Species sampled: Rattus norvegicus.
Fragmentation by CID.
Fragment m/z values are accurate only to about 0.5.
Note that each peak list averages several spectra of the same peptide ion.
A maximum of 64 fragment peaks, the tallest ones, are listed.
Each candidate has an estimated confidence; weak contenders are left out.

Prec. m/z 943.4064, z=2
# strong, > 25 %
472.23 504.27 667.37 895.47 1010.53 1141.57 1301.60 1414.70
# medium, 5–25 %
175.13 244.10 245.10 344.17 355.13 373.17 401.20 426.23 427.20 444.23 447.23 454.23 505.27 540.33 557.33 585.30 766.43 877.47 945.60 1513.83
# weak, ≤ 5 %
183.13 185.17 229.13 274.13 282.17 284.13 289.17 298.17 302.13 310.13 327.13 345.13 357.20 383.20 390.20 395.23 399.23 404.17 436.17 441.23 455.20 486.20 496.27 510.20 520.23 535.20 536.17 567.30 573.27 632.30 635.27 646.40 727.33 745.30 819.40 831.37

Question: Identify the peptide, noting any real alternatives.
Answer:
1. AGDEVIC(cam)MDEVYGGTNR 99%

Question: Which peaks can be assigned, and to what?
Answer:
y_1	175.13
b_3	244.10
y_2	289.17
b_4-H2O	355.13
b_4	373.17
y_3	390.20
a_5	444.23
y_4	447.23
b_5-H2O	454.23
b_5	472.23
y_5-H2O	486.20
y_5	504.27
y_5+i	505.27
a_6	557.33
b_6-H2O	567.30
b_6	585.30
y_6	667.37
b_7-H2O	727.33
b_7	745.30
y_7	766.43
y_8-H2O	877.47
y_8	895.47
y_9	1010.53
y_10	1141.57
y_11	1301.60
y_12	1414.70
y_13	1513.83

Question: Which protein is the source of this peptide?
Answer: Cystathionine gamma-lyase (Cth, P18757), residues 102 to 118.